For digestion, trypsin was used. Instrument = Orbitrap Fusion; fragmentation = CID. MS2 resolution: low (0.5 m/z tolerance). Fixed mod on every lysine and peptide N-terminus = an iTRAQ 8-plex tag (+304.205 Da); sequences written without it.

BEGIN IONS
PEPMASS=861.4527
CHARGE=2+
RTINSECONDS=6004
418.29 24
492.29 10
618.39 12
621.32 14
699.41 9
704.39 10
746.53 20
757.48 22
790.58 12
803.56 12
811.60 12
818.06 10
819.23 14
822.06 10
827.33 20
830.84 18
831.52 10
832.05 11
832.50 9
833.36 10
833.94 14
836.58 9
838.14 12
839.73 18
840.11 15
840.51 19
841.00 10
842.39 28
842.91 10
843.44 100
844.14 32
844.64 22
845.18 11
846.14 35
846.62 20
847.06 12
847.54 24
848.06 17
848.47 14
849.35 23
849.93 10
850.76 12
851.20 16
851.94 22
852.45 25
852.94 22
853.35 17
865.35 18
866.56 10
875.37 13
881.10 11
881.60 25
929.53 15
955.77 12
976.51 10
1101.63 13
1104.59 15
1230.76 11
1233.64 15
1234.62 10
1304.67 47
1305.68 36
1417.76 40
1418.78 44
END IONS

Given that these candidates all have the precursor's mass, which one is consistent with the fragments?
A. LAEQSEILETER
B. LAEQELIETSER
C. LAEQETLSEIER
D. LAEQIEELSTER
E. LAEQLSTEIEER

Answer: B (LAEQELIETSER). The matched b and y ions number 9 for A, 14 for B, 11 for C, 10 for D and 8 for E.

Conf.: 99%
Annotation: 492.29: y4; 621.32: y5; 976.51: y8; 1104.59: y9; 1233.64: y10; 1304.67: y11; 418.29: b1; 618.39: b3; 746.53: b4; 875.37: b5; 1101.63: b7; 1230.76: b8; 1418.78: b10; 847.54: y7 or a5; 852.45: prec-H2O++; 1234.62: y10 iso1; 1305.68: y11 iso1